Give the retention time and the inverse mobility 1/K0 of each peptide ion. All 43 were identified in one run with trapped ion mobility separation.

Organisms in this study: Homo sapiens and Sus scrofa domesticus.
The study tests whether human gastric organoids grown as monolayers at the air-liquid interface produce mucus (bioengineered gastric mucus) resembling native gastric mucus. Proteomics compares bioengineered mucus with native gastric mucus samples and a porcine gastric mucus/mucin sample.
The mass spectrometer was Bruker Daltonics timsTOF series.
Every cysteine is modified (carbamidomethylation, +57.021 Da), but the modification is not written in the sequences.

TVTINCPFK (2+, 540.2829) RT 29.0 min; 1/K0 = 0.808
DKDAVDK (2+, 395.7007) RT 1.7 min; 1/K0 = 0.713
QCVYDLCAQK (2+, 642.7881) RT 22.1 min; 1/K0 = 0.882
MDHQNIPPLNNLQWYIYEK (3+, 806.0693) RT 56.7 min; 1/K0 = 0.891
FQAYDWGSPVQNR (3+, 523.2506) RT 35.0 min; 1/K0 = 0.765
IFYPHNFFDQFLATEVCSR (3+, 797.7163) RT 66.3 min; 1/K0 = 0.910
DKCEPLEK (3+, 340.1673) RT 5.9 min; 1/K0 = 0.674
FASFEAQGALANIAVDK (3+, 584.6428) RT 47.4 min; 1/K0 = 0.846
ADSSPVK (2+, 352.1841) RT 2.3 min; 1/K0 = 0.682
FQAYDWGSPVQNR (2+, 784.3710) RT 35.0 min; 1/K0 = 0.975
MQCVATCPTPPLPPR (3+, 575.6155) RT 32.2 min; 1/K0 = 0.821
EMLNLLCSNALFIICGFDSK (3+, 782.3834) RT 78.1 min; 1/K0 = 0.965
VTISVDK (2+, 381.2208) RT 15.7 min; 1/K0 = 0.718
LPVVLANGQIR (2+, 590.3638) RT 35.6 min; 1/K0 = 0.874
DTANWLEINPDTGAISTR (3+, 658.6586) RT 47.2 min; 1/K0 = 0.883
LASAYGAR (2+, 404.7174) RT 9.0 min; 1/K0 = 0.734
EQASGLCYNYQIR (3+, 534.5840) RT 30.0 min; 1/K0 = 0.812
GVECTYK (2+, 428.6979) RT 6.7 min; 1/K0 = 0.735
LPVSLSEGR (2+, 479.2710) RT 24.5 min; 1/K0 = 0.776
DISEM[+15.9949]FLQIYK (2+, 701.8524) RT 57.5 min; 1/K0 = 0.932
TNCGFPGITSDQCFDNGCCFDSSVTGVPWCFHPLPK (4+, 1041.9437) RT 62.9 min; 1/K0 = 0.910
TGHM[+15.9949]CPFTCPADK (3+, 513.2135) RT 16.5 min; 1/K0 = 0.736
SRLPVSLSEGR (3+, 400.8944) RT 25.3 min; 1/K0 = 0.716
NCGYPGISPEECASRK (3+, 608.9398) RT 22.0 min; 1/K0 = 0.836
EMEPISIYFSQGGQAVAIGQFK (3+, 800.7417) RT 59.8 min; 1/K0 = 0.993
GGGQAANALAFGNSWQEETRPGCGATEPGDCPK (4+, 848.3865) RT 41.2 min; 1/K0 = 0.973
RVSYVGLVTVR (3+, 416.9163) RT 33.1 min; 1/K0 = 0.718
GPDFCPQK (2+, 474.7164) RT 13.7 min; 1/K0 = 0.763
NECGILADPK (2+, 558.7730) RT 19.6 min; 1/K0 = 0.854
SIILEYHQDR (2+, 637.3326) RT 24.7 min; 1/K0 = 0.910
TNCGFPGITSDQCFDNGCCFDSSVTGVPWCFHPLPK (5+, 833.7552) RT 62.7 min; 1/K0 = 0.977
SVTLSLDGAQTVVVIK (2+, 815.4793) RT 50.0 min; 1/K0 = 1.018
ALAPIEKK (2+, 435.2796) RT 20.0 min; 1/K0 = 0.735
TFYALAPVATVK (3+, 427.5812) RT 41.2 min; 1/K0 = 0.723
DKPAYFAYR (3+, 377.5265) RT 22.9 min; 1/K0 = 0.704
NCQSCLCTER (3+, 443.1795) RT 10.8 min; 1/K0 = 0.717
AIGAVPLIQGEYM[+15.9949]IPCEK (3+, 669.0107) RT 48.7 min; 1/K0 = 0.836
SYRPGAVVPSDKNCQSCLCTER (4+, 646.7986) RT 26.1 min; 1/K0 = 0.765
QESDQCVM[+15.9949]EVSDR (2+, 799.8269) RT 20.0 min; 1/K0 = 0.966
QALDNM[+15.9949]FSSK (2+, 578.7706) RT 17.6 min; 1/K0 = 0.854
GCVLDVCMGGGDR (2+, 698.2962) RT 30.4 min; 1/K0 = 0.909
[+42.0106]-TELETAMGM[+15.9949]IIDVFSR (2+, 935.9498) RT 85.7 min; 1/K0 = 1.126
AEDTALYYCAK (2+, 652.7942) RT 22.2 min; 1/K0 = 0.894